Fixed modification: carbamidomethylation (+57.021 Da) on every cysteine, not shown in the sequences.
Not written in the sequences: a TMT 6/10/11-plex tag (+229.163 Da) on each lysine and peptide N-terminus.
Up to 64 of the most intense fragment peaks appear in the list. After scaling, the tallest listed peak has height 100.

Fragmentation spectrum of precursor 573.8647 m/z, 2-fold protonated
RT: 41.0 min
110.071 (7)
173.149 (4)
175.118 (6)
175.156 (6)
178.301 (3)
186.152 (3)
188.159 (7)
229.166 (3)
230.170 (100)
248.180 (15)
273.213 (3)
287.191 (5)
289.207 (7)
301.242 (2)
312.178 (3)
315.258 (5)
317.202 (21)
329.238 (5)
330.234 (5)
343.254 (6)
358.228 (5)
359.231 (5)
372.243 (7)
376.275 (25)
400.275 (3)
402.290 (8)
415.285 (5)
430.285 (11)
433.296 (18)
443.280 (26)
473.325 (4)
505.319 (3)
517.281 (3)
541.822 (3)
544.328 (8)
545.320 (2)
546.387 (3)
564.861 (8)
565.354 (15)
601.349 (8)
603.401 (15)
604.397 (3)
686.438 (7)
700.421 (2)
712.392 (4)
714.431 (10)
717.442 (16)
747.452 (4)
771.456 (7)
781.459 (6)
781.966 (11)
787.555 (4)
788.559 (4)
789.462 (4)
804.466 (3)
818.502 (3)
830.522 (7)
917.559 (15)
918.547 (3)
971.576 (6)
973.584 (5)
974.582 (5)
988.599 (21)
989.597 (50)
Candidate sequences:
  SINGLGK, very high, 99%
Modifications: only the fixed ones
Chemical formula: C45[13C]8H93N11[15N]2O14
Precursor error: -2.2 ppm
Explained intensity: 50%
Backbone bonds with an ion: 6 of 6
Protein: Zinc-regulated GTPase metalloprotein activator 1 (Zng1, Q8VEH6)
Location: 220-226
Taxon: Mus musculus
Residues the ladder does not order: none
Marked peaks:
y1: 376.275
y2: 433.296
y4: 603.401
y5: 717.442
y6: 830.522
b1: 317.202
b2: 430.285
b3: 544.328
b4: 601.349
b5: 714.431
b6: 771.456
y2-H2O: 415.285
y5-NH3: 700.421
a1: 289.207
a2: 402.290
a5: 686.438
parent-H2O^2+: 564.861
parent-NH3^2+: 565.354
cleaved tag: 230.170

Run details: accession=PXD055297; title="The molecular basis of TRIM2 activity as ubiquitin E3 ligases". The study covers Homo sapiens and Mus musculus. Recorded for this sample: method: TMT isobaric labelling, high pH reversed-phase fractionation, nanoLC-MS/MS DDA; fraction: fraction 3. Proteins were cut into peptides with trypsin. The data were collected using HCD fragmentation.